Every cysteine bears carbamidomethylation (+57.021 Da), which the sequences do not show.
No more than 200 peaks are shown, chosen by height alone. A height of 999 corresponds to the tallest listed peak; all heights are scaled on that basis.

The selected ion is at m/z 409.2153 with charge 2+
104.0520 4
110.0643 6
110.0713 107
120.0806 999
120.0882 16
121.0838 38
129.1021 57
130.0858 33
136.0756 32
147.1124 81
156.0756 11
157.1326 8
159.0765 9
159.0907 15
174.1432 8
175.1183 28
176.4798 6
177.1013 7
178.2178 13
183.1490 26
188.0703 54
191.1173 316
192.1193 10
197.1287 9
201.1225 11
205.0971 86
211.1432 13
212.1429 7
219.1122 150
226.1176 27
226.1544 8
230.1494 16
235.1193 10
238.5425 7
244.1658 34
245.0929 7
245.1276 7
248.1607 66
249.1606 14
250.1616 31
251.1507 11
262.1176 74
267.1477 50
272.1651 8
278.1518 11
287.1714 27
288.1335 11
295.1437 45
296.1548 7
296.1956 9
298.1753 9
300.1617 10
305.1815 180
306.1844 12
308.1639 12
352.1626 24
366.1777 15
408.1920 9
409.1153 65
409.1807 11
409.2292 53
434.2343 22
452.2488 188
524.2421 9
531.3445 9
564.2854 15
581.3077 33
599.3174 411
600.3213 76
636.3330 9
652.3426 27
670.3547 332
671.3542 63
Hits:
#1 FAFFGTK - 99%
Chemical formula: C42H56N8O9; Calculated mass: 816.4170 Da; Bonds covered: 6 of 6; Cleavage: one end was not made by the enzyme; Residues the ladder does not order: none
Assigned peaks:
ion	m/z
y1	147.1124
y2	248.1607
y3	305.1815
y4	452.2488
y5	599.3174
y5^2+	300.1617
y6	670.3547
b2	219.1122
b3	366.1777
y1-H2O	129.1021
y1-NH3	130.0858
y2-H2O	230.1494
y3-H2O	287.1714
y4-H2O	434.2343
y5-H2O	581.3077
y6-H2O	652.3426
a2	191.1173
GT internal	159.0765
FG-CO internal	177.1013
FG internal	205.0971
FF-CO internal	267.1477
FF internal	295.1437
FFG internal	352.1626
immonium F	120.0806
immonium F iso1	121.0838
a2 iso1	192.1193
y2 iso1	249.1606
y3 iso1	306.1844
y5 iso1	600.3213
y6 iso1	671.3542

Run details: Experimental condition: run type: standard; material: synthetic tryptic peptide pool. Which instrument and fragmentation? Orbitrap Fusion ETD and HCD. Origin: chemical peptide synthesis.